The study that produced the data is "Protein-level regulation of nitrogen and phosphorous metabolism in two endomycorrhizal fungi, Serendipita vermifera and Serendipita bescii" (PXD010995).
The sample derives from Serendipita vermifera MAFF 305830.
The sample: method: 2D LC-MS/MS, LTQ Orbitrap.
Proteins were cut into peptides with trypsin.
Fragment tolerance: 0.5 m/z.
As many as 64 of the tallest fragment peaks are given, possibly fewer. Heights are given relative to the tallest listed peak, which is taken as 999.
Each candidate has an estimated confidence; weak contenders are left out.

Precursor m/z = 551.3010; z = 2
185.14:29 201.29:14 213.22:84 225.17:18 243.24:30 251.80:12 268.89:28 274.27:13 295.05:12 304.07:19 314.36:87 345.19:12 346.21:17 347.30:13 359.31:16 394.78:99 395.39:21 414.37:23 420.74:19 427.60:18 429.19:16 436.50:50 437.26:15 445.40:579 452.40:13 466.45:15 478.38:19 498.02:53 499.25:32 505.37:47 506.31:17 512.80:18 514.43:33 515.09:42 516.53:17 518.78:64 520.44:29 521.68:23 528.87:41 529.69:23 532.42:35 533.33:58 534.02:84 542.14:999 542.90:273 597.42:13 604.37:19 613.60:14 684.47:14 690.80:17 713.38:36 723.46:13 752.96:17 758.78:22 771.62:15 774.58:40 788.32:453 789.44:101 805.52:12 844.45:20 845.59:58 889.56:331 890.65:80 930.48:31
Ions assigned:
542.14,p-H2O^2+
445.40,y9^2+
788.32,y8
889.56,y9
789.44,y8 isotope
394.78,y8^2+
314.36,b3
213.22,b2
890.65,y9 isotope
505.37,y5
185.14,a2
506.31,y5 isotope
Leading candidate: LVTPSVSAGDR (0.99)
Mods: none; Calculated monoisotopic mass: 1100.5826 Da; Precursor error: +4.4 ppm; Matched intensity: 65%; Bonds covered: 3 of 10; Source protein: 10 kDa heat shock protein, mitochondrial (M408DRAFT_149817, A0A0C3BP01); Precursor neutral mass: 1100.587 Da